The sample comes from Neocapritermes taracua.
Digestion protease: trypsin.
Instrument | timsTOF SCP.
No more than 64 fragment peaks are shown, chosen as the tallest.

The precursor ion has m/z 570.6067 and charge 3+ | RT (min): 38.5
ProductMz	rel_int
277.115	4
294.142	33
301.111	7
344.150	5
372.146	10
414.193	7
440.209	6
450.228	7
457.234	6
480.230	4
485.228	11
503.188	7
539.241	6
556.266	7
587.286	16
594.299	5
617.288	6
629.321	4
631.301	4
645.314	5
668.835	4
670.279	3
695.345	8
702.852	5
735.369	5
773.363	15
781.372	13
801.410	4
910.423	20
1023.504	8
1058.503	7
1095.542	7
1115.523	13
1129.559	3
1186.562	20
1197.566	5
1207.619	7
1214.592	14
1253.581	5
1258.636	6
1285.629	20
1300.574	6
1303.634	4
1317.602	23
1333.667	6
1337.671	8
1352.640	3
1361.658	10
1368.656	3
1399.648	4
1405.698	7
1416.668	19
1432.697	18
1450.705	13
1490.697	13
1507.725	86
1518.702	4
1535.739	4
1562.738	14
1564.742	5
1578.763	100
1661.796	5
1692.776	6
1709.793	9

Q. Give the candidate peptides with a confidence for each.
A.
1. MAGNELAIHWHGVFQ (confidence 99%)

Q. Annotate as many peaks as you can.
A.
- y2-NH3, 277.12
- y2, 294.14
- GNE internal, 301.11
- AGNE internal, 372.15
- GNEL internal, 414.19
- y4, 450.23
- WHGV internal, 480.23
- b5, 503.19
- y5, 587.29
- y11++, 668.84
- b7-NH3, 670.28
- y6, 773.36
- y14-NH3++, 781.37
- y7, 910.42
- y8, 1023.50
- y10, 1207.62
- b12-NH3, 1300.57
- b12, 1317.60
- b13-NH3, 1399.65
- b13, 1416.67
- y12-H2O, 1432.70
- y12, 1450.71
- y13-NH3, 1490.70
- y13, 1507.73
- y14, 1578.76
- prec, 1709.79

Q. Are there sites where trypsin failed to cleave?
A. Zero.

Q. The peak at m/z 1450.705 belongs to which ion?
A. Peak at m/z 1450.705, assigned y12: the last 12 residues (NELAIHWHGVFQ), charge 1+.

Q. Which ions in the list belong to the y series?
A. y2, y4, y5, y6, y7, y8, y10, y11, y12, y13 and y14.